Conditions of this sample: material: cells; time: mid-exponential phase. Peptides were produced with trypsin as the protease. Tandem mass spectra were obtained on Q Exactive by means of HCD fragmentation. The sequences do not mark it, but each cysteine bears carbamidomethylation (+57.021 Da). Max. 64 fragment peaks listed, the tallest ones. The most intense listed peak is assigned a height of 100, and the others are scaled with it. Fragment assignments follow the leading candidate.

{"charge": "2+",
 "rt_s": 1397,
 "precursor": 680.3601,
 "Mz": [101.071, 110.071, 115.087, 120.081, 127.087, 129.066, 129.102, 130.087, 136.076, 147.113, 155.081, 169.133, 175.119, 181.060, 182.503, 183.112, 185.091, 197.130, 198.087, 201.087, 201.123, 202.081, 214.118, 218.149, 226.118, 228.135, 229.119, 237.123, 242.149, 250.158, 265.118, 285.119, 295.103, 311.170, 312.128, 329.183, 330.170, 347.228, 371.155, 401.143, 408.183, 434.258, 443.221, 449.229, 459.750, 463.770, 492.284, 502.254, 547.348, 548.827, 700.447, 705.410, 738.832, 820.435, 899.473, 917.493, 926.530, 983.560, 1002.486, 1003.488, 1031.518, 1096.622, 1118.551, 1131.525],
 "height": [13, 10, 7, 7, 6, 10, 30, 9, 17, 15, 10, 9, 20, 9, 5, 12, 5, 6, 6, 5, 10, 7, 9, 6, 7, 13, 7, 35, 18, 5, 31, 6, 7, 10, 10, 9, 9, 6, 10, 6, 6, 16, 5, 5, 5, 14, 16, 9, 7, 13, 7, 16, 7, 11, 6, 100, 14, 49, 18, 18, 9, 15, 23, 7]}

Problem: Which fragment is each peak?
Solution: 147.11 [y1 +K]; 347.23 [y3 +SI]; 434.26 [y4 +S]; 547.35 [y5 +I]; 705.41 [y7 +GT]; 820.44 [y8 +D]; 917.49 [y9 +P]; 1031.52 [y10 +N]; 1118.55 [y11 +S]; 129.07 [b2 +GA]; 242.15 [b3 +I]; 329.18 [b4 +S]; 443.22 [b5 +N]; 129.10 [y1-H2O]; 130.09 [y1-NH3]; 899.47 [y9-H2O]; 311.17 [b4-H2O]; 101.07 [a2]; 371.16 [int. PDGT]

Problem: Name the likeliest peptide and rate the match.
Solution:
1) GAISNPDGTISSIK | secure

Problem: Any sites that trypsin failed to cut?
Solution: No missed cleavages.

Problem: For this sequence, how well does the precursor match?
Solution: That is an error of +1.1 ppm, since the calculated m/z is 680.3594.